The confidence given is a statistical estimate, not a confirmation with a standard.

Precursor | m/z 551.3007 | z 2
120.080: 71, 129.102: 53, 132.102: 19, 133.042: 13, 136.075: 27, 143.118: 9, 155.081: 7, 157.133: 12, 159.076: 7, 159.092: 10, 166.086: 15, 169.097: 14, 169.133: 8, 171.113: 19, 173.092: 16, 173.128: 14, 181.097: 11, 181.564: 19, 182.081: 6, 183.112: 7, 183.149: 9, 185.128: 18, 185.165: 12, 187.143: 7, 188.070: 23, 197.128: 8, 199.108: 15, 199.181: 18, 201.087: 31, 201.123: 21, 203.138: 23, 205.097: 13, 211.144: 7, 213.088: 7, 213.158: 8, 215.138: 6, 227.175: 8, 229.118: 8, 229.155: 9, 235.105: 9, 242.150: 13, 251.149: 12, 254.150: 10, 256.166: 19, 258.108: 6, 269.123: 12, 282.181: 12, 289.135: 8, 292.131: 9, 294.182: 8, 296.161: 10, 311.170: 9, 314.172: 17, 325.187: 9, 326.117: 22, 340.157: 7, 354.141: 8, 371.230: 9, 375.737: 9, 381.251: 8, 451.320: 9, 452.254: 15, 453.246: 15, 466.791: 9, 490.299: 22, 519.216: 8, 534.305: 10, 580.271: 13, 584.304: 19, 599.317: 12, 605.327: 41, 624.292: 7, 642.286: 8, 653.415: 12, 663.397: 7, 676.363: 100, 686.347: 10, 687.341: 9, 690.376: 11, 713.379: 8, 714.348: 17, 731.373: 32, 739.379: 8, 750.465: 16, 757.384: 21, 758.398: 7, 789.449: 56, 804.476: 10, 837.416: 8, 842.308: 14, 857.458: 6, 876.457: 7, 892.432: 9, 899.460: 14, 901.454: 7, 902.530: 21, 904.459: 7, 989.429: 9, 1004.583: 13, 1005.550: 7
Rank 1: LVEQNFPAIA (confidence 55%); or other (confidence 45%)
Measured neutral mass: 1100.587 Da
Marked peaks:
imm F: 120.080
y_2-H2O: 185.128
a_2: 185.165
y_2: 203.138
b_2: 213.158
y_3-H2O: 256.166
y_4: 371.230
b_4-H2O: 452.254
b_5: 584.304
b_6-NH3: 714.348
b_6: 731.373
b_8: 899.460

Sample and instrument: Organism of origin: Homo sapiens. The study determines cryo-EM structures of assembled TDP-43 filaments from prefrontal cortex of individuals with type A FTLD-TDP. Mass spectrometry of the sarkosyl-insoluble, pronase-treated filament fraction was used to identify post-translational modifications of assembled TDP-43. The two runs are STAGE-tip fractions of chymotryptic digests; there is no control group. Protease: chymotrypsin. Data were collected with HCD fragmentation on Orbitrap Eclipse.